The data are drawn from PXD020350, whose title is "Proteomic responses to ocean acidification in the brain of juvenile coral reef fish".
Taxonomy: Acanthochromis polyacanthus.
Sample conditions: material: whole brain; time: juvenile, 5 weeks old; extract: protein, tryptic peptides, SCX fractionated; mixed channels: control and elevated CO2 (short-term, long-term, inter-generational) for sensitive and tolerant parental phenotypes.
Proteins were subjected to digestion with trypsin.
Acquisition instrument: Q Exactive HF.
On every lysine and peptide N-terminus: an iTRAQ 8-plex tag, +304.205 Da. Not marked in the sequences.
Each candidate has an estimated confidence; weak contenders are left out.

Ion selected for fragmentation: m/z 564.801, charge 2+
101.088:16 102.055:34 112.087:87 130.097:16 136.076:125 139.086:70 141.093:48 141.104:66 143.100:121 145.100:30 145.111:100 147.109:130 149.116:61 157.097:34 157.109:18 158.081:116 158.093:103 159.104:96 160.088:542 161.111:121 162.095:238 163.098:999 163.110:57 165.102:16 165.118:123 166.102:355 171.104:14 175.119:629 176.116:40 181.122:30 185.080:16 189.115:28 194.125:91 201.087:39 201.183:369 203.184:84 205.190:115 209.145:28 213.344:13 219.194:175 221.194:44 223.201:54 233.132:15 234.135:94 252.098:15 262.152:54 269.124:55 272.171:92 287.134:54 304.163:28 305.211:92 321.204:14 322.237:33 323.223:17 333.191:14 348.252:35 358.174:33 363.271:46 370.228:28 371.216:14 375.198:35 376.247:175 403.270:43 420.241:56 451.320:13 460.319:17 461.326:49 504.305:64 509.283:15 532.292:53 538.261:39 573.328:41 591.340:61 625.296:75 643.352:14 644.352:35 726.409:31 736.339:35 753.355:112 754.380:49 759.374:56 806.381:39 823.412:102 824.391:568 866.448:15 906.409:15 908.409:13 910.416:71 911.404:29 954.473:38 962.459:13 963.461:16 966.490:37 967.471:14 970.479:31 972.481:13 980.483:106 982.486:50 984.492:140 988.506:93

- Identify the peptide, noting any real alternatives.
  AQSYAER
Est. probability: 99%
Runners-up: none

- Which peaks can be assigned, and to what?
  102.055: E immonium | 112.087: R-NH3 immonium | 136.076: Y immonium | 157.109: y1-H2O | 158.093: y1-NH3 | 175.119: y1 | 287.134: y2-NH3 | 304.163: y2 | 305.211: tag ion | 348.252: a1 | 358.174: y3-NH3 | 375.198: y3 | 376.247: b1 | 504.305: b2 | 538.261: y4 | 573.328: b3-H2O | 591.340: b3 | 625.296: y5 | 736.339: y6-NH3 | 753.355: y6 | 954.473: b6